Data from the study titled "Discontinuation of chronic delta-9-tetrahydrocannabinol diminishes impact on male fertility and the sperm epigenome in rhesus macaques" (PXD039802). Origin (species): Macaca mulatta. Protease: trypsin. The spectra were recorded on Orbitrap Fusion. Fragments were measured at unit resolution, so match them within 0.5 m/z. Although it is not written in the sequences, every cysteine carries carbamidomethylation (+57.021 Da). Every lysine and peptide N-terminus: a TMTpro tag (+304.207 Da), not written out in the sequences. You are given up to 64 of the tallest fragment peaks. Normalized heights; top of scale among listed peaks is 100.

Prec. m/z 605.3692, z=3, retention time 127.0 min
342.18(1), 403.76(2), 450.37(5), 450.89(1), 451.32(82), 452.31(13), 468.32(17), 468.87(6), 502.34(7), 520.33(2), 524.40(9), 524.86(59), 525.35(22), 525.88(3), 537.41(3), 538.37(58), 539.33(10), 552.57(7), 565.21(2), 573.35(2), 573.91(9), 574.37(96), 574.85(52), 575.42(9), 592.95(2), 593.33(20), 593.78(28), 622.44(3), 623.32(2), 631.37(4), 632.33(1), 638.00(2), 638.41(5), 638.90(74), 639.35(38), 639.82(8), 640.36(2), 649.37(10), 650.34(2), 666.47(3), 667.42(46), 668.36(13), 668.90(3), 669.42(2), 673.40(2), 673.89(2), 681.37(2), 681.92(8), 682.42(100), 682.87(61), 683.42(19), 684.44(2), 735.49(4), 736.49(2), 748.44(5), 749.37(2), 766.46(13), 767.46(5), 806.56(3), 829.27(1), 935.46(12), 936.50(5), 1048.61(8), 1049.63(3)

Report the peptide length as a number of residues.
It contains 11 residues.

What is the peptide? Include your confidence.
1) GFIIAEIVESK: 98%

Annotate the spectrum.
403.76 = b5++; 451.32 = y1; 452.31 = y1 isotope; 468.32 = b6++; 520.33 = y2-H2O; 524.86 = b7++; 538.37 = y2; 539.33 = y2 isotope; 574.37 = b8++; 622.44 = b3; 623.32 = b3 isotope; 638.90 = b9++; 649.37 = y3-H2O; 667.42 = y3; 668.36 = y3 isotope; 673.40 = b10-H2O++; 682.42 = b10++; 735.49 = b4; 736.49 = b4 isotope; 748.44 = y4-H2O; 749.37 = y4-H2O isotope; 766.46 = y4; 767.46 = y4 isotope; 806.56 = b5; 935.46 = b6; 936.50 = b6 isotope; 1048.61 = b7; 1049.63 = b7 isotope